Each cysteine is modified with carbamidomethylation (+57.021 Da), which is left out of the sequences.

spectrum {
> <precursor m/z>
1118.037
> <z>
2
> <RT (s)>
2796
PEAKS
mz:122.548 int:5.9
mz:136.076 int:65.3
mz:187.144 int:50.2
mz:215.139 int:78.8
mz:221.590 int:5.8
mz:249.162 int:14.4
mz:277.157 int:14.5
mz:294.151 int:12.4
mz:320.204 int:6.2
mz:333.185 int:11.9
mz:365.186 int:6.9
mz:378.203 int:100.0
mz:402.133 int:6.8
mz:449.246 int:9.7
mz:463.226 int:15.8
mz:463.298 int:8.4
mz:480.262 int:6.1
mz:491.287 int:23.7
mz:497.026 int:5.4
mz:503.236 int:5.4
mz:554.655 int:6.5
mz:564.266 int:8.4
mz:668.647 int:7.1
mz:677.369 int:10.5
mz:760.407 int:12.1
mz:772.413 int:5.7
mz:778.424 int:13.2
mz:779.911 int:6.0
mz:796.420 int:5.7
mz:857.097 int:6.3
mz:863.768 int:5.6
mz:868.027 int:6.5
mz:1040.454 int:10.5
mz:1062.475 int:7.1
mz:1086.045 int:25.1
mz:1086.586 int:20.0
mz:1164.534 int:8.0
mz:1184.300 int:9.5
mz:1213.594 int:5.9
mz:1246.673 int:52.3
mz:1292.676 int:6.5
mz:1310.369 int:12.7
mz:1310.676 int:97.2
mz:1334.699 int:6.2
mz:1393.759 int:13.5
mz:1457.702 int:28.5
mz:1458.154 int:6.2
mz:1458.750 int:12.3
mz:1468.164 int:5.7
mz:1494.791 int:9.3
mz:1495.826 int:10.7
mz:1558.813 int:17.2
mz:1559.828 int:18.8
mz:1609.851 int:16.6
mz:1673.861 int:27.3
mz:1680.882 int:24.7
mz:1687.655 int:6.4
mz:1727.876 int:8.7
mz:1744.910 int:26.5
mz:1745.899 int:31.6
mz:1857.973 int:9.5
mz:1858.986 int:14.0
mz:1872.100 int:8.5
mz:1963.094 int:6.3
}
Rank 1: TLYLADTFPTNFRDSAGAM[+15.9949]K - fairly confident, 90%
Modifications: oxidation on M19 | Elemental formula: C99H151N25O32S | Calculated mass: 2234.0678 Da | Explained intensity: 33% | From protein: Plasma serine protease inhibitor (SERPINA5, P05154) | Position in protein: 151-170 | Organism: Homo sapiens | Observed mass: 2234.059 Da
Annotated peaks: {"294.151": "y2", "365.186": "y3", "215.139": "b2", "378.203": "b3", "491.287": "b4", "187.144": "a2", "1086.045": "parent-CH4SO^2", "136.076": "immonium Y"}

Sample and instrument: Sample species: Homo sapiens. Enzyme: trypsin. Tandem mass spectra were obtained by HCD.